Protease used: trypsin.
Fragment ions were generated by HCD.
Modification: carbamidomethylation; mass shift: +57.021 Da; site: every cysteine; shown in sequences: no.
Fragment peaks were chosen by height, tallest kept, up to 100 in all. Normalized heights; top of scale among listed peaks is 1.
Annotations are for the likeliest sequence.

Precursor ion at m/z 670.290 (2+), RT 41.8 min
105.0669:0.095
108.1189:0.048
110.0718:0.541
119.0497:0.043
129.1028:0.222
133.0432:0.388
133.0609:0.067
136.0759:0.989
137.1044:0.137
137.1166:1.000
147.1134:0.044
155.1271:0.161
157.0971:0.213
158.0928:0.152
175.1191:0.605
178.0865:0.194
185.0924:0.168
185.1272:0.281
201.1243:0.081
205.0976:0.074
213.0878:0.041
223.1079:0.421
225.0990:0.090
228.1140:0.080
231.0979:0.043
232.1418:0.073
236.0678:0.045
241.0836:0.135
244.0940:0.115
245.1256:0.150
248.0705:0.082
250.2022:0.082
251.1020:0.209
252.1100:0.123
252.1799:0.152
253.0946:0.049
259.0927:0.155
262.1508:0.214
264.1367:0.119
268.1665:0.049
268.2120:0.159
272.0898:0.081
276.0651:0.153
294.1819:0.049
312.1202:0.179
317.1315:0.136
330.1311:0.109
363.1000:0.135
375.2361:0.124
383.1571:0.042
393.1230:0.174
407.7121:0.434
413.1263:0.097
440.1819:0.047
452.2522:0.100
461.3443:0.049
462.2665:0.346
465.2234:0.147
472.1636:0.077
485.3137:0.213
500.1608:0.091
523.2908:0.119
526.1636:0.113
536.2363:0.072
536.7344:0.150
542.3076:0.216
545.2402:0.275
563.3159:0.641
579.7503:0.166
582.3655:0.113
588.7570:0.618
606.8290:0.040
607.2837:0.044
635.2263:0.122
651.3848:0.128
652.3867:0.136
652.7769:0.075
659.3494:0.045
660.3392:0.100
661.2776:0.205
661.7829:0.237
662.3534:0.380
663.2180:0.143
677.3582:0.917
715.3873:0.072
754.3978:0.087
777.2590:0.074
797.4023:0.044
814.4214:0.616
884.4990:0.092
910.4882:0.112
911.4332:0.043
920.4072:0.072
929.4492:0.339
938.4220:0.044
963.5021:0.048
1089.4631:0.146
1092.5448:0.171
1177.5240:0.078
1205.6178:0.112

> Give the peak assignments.
175.12 is y1 +R, 262.15 is y2 +S, 375.24 is y3 +L, 462.27 is y4 +S, 563.32 is y5 +T, 677.36 is y6 +N, 814.42 is y7 +H, 407.71 is y7(2+), 929.45 is y8 +D, 465.22 is y8(2+), 1089.46 is y9 +C, 545.24 is y9(2+), 588.76 is y10(2+) +S, 251.10 is b2 +YS, 526.16 is b4 +CD, 663.22 is b5 +H, 777.26 is b6 +N, 158.09 is y1-NH3, 245.13 is y2-NH3, 659.35 is y6-H2O, 660.34 is y6-NH3, 911.43 is y8-H2O, 536.24 is y9-H2O(2+), 536.73 is y9-NH3(2+), 579.75 is y10-H2O(2+), 393.12 is b3-H2O, 223.11 is a2, 635.23 is a5, 661.28 is p-H2O(2+), 661.78 is p-NH3(2+), 201.12 is int SL, 225.10 is int DH-CO, 248.07 is int SC, 252.11 is int HN, 253.09 is int DH, 276.07 is int CD, 363.10 is int SCD, 413.13 is int CDH, 110.07 is H immonium, 133.04 is C(cam) immonium, 136.08 is Y immonium

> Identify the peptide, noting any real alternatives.
  YSCDHNTSLSR: 99%

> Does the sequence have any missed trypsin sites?
No missed sites.

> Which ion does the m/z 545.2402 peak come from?
m/z 545.2402 represents y9(2+), namely the last 9 residues (CDHNTSLSR), charge 2+.

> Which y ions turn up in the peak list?
y1, y2, y3, y4, y5, y6, y7, y8, y9 and y10.

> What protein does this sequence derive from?
Microtubule-actin cross-linking factor 1, isoforms 1/2/3/4/5 (MACF1, Q9UPN3), residues 813 to 823.